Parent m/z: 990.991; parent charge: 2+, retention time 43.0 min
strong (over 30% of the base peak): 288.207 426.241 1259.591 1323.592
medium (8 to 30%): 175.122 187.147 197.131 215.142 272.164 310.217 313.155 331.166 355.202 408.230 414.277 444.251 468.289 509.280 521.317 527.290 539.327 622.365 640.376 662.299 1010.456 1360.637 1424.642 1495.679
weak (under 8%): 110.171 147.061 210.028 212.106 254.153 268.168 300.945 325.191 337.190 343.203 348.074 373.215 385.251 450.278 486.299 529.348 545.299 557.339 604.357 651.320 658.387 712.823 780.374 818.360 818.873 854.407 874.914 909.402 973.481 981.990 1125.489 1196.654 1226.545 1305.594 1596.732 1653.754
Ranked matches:
1. ITIGTATPTDTEETM[+15.9949]DIR (99%)
Mods: oxidation on M15
Explained intensity: 65%
Bond coverage: 13 of 17
Protein: Cell shape-determining protein MreB (mbl, A0A1D2JY36)
Precursor neutral mass: 1979.967 Da
Order not shown by the fragments: I1-T2, T11-E12, T14-D16
Peak identities:
| m/z | ion |
|---|---|
| 1323.592 | y11 |
| 1259.591 | y11-64 |
| 288.207 | y2 |
| 1424.642 | y12 |
| 215.142 | b2 |
| 640.376 | b7-18 |
| 539.327 | b6-18 |
| 662.299 | y11^2 |
| 1495.679 | y13 |
| 310.217 | b3-18 |
| 197.131 | b2-18 |
| 187.147 | a2 |
| 468.289 | b5-18 |
| 331.166 | int GTAT |
| 175.122 | y1 |
| 1360.637 | y12-64 |
| 272.164 | int TIG |
| 1010.456 | y8 |
| 658.387 | b7 |
| 557.339 | b6 |
| 981.990 | parent-18^2 |
| 651.320 | y5 |
| 385.251 | b4 |
| 712.823 | y12^2 |
| 254.153 | int TIG-18 |
| 1653.754 | y15 |
| 373.215 | int TIGT |
| 874.914 | y16-18^2 |
| 780.374 | y6 |
| 1305.594 | y11-18 |
| 343.203 | int IGTA |
| 1226.545 | y10 |
| 818.873 | y15-17^2 |
| 1125.489 | y9 |
| 1596.732 | y14 |
| 486.299 | b5 |

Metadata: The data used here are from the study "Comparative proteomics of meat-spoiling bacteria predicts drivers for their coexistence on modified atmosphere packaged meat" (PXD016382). Experimental condition: material: bacterial cells; medium: meat simulation medium; time: exponential growth phase. Digestion enzyme: trypsin. The mass spectrometer used was Q Exactive HF-X, with HCD as the fragmentation method.